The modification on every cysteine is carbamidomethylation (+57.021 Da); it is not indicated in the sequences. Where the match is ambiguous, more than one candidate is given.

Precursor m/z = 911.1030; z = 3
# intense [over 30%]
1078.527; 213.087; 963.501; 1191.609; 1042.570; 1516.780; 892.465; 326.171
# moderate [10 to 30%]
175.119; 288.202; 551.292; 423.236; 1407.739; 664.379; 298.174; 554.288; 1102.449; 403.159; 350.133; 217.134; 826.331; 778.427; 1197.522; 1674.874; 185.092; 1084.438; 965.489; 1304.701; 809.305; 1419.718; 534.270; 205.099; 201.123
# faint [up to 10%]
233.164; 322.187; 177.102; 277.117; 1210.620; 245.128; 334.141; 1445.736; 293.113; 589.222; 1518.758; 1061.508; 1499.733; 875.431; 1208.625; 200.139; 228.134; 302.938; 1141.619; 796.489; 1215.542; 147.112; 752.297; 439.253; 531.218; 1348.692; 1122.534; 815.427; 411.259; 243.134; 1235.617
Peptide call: QQYEGYGFEIPDILDANNLQTFR
Match confidence: firm, 99%
Modifications: none
Formula: C123H179N31O40
Theoretical neutral mass: 2730.2926 Da
Precursor error: -2.0 ppm
Backbone bonds with an ion: 15 of 22
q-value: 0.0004
Protein match: Translation machinery-associated protein 16 (Tma16, A0A061IN09)
Residues: 160-182
Precursor neutral mass: 2730.287 Da
Ions assigned:
175.12: y1
177.10: int. GF-CO
185.09: int. PD-CO
200.14: int. NL-CO
205.10: int. GF
213.09: int. PD
228.13: int. NL
243.13: int. EI
277.12: int. FE
293.11: int. YE
322.19: y2
326.17: int. IPD
334.14: int. GFE
350.13: int. YEG
403.16: b3-NH3
423.24: y3
439.25: int. IPDI
531.22: b4-H2O
534.27: y4-NH3
551.29: y4
589.22: b5-NH3
664.38: y5
752.30: b6-NH3
778.43: y6
809.31: b7-NH3
815.43: y14 2+
826.33: b7
875.43: y7-NH3
892.47: y7
963.50: y8
1061.51: y9-NH3
1078.53: y9
1084.44: b9-H2O
1102.45: b9
1191.61: y10
1197.52: b10-H2O
1215.54: b10
1304.70: y11
1419.72: y12
1499.73: y13-NH3
1516.78: y13

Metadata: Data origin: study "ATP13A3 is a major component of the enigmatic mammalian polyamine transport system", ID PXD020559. Origin (species): Cricetulus griseus. Recorded for this sample: strain: CHO cells; material: cells; extract: membrane fraction. Digestion was done with trypsin. Spectra from Q Exactive HF. Where isotope peaks gave a fragment's charge, it was converted to its singly charged m/z.